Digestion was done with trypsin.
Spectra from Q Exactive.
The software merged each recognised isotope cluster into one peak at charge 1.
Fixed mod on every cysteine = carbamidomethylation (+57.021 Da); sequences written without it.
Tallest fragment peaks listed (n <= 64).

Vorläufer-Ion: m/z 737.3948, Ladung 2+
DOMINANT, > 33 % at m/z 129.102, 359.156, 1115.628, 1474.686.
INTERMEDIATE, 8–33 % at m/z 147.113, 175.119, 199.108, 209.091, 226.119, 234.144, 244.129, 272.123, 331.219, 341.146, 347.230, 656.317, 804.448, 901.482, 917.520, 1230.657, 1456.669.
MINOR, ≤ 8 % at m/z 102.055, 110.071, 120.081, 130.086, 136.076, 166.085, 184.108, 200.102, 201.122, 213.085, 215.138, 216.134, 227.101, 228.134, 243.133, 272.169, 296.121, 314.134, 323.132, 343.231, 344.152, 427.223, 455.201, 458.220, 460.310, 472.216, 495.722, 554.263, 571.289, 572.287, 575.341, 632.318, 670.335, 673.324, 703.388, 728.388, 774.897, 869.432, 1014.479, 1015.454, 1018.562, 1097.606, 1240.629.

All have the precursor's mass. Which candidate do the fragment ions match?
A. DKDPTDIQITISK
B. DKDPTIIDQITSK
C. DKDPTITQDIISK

C.

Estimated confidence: 99%
Peak annotations:
- 147.113: y1
- 234.144: y2
- 347.230: y3
- 460.310: y4
- 575.341: y5
- 703.388: y6
- 804.448: y7
- 917.520: y8
- 1018.562: y9
- 1115.628: y10
- 1230.657: y11
- 244.129: b2
- 359.156: b3
- 670.335: b6
- 1014.479: b9
- 1240.629: b11
- 129.102: y1-H2O
- 130.086: y1-NH3
- 1097.606: y10-H2O
- 226.119: b2-H2O
- 227.101: b2-NH3
- 341.146: b3-H2O
- 216.134: a2
- 728.388: p-H2O++
- 199.108: internal-PT
- 201.122: internal-IS
- 213.085: internal-DP
- 215.138: internal-TI
- 296.121: internal-DPT-H2O
- 314.134: internal-DPT
- 458.220: internal-ITQD